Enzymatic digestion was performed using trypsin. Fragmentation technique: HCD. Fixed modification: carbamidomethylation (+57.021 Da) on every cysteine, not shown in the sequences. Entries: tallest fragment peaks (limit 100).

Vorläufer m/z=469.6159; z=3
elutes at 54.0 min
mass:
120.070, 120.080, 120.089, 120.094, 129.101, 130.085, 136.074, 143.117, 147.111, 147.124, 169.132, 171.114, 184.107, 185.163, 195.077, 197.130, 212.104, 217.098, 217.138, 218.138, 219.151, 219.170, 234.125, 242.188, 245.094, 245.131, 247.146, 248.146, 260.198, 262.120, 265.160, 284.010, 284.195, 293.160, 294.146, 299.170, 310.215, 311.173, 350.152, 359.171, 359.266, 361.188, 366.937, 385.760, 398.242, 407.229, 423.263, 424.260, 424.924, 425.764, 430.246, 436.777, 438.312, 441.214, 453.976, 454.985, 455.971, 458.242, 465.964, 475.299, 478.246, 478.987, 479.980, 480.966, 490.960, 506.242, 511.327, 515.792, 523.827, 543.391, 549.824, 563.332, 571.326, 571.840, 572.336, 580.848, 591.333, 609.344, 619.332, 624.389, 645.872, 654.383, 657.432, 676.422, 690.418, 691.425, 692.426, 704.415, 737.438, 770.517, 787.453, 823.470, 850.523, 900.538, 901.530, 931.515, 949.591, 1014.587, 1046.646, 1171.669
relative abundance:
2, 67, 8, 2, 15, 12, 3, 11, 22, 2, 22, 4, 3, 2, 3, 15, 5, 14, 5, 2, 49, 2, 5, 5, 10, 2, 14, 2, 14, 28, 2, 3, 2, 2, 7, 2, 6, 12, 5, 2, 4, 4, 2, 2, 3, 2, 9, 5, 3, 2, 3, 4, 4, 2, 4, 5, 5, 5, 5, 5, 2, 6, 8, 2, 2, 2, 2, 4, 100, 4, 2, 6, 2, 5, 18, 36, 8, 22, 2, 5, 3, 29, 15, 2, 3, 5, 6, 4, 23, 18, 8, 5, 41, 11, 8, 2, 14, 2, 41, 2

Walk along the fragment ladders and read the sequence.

Neutral mass 1405.826 Da (precursor m/z 469.6159, 3+).

y-ion series, C-terminus onward, starting at 19.018 (water plus a proton):
y1 147.111: +128.093 = K
y2 260.198: +113.087 = L/I
y3 423.263: +163.065 = Y
y4 609.344: +186.081 = W
y5 737.438: +128.094 = K
y6 850.523: +113.085 = L/I
y7 949.591: +99.068 = V
y8 1046.646: +97.055 = P
Subtracting the last y ion from MH+: 360.19 = residues left unassigned

Reading the b ions from the N-terminus, with a proton (1.007) as the start:
b2 247.146: +246.139 = a gap (could be F + V, in either order)
b3 361.188: +114.042 = N
b4 458.242: +97.054 = P

Together the steps give <gap 246.139>NPVLKWYLK, with each open stretch written as its mass. Each L may be isoleucine.

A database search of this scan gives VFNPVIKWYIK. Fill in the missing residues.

- VF: calculated 246.137, observed 246.139
Whole peptide: calculated 1405.812 Da, measured 1405.826.

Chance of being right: 0.99
Interpreted peaks: {"y1": 147.111, "y2": 260.198, "y3": 423.263, "y4": 609.344, "y5": 737.438, "y6": 850.523, "y6^2+": 425.764, "y7": 949.591, "y7^2+": 475.299, "y8": 1046.646, "y8^2+": 523.827, "y9^2+": 580.848, "y10^2+": 654.383, "b2": 247.146, "b3": 361.188, "b4": 458.242, "y1-NH3": 130.085, "y2-H2O": 242.188, "y4-H2O": 591.333, "y9-NH3^2+": 572.336, "y10-NH3^2+": 645.872, "b4-NH3": 441.214, "a2": 219.151, "a4": 430.246, "int(PV)": 197.130, "int(NP)": 212.104, "int(FN-CO)": 234.125, "int(FN)": 262.120, "int(PVI)": 310.215, "int(NPV)": 311.173, "int(WY)": 350.152, "int(FNP)": 359.171, "int(NPVI)": 424.260, "int(PVIK)": 438.312, "int(KWY)": 478.246, "int(PVIKW)": 624.389, "int(PVIKWY)": 787.453, "imm F": 120.080, "imm Y": 136.074}